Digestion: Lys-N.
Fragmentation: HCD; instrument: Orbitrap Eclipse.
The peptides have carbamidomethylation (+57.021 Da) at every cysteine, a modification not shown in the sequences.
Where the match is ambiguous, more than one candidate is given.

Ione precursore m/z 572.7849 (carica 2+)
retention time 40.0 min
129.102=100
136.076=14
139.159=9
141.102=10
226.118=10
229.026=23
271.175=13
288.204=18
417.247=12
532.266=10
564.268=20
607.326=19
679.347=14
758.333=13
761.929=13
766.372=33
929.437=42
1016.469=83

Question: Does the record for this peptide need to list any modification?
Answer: No, there is none to report.

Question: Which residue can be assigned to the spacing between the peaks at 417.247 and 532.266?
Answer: The spacing of 115.019 matches aspartate (D), whose residue mass is 115.027.

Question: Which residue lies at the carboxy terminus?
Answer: Arginine, symbol R.

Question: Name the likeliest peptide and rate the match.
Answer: KSYSFDEIR
Probability correct: 0.99
Alternative assignments: nothing close

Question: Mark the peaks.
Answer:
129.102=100 unknown
136.076=14 immonium Y
139.159=9 unknown
141.102=10 unknown
226.118=10 unknown
229.026=23 unknown
271.175=13 y2-NH3
288.204=18 y2
417.247=12 y3
532.266=10 y4
564.268=20 p-NH3^2+
607.326=19 unknown
679.347=14 y5
758.333=13 unknown
761.929=13 unknown
766.372=33 y6
929.437=42 y7
1016.469=83 y8

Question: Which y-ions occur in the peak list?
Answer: y2, y3, y4, y5, y6, y7 and y8.

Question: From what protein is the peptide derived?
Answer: Nicotinamide phosphoribosyltransferase (NAMPT, P43490), residues 469 to 477.

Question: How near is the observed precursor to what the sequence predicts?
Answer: -0.7 ppm, based on a calculated m/z of 572.7853.